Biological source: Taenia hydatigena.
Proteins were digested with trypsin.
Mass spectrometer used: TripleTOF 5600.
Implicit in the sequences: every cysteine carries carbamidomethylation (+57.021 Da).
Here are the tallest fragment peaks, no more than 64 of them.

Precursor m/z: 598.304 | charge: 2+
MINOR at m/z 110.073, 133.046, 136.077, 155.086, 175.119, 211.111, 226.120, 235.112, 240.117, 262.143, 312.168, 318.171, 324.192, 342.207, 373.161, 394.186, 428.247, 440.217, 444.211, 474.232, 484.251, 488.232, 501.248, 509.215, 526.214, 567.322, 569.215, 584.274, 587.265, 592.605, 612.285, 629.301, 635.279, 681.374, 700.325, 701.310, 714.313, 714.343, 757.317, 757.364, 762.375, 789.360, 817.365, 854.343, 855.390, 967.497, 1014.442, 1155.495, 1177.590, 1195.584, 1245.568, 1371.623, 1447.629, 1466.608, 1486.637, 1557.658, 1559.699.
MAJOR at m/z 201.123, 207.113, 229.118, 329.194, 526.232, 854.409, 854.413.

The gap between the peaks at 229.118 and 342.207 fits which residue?
The two peaks differ by 113.089; this matches leucine or isoleucine (L/I), residue mass 113.084.

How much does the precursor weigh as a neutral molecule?
1194.593 Da, from (m/z − 1.00728) × 2.

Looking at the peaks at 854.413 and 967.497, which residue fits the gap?
The gap amounts to 113.084; the matching residue is leucine or isoleucine (L/I) at residue mass 113.084.

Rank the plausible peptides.
EVIPGAQGDPGR (confidence 0.99)

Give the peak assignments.
y1 = 175.119, a2 = 201.123, b2-H2O = 211.111, int. PGA = 226.120, b2 = 229.118, y3-NH3 = 312.168, b3-H2O = 324.192, y3 = 329.194, b3 = 342.207, y10²⁺ = 484.251, y5 = 501.248, b6 = 567.322, y6-NH3 = 612.285, y6 = 629.301, y7 = 700.325, y8 = 757.364, y9 = 854.413, y10 = 967.497